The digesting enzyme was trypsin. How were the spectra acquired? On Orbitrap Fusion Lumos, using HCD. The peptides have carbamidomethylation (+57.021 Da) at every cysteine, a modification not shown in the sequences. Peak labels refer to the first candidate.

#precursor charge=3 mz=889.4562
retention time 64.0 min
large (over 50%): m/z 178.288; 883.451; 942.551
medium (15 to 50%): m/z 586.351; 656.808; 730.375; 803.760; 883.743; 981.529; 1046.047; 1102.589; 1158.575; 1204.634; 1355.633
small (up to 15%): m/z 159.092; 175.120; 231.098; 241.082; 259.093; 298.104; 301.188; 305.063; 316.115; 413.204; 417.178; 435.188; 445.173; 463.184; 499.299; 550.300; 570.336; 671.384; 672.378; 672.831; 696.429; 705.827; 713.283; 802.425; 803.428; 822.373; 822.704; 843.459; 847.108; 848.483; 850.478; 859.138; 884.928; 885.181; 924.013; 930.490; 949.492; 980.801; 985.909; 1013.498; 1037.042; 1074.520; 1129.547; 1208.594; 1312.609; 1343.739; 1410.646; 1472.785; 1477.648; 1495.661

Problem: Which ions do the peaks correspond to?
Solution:
942.551  y8
586.351  y10^2
1343.739  y12
672.378  y12^2
1472.785  y13
850.478  y15^2
924.013  y16^2
981.529  y17^2
1046.047  y18^2
1102.589  y19^2
1204.634  y21^2
803.428  y21^3
259.093  b2
316.115  b3
463.184  b4
1495.661  b13
1037.042  y18-H2O^2
241.082  b2-H2O
298.104  b3-H2O
445.173  b4-H2O
1477.648  b13-H2O
231.098  a2
435.188  a4
883.451  parent-H2O^3
803.760  y21^3 iso1

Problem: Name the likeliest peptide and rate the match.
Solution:
* EEGFIEDFKVEGDTKPELELTLK (almost certain)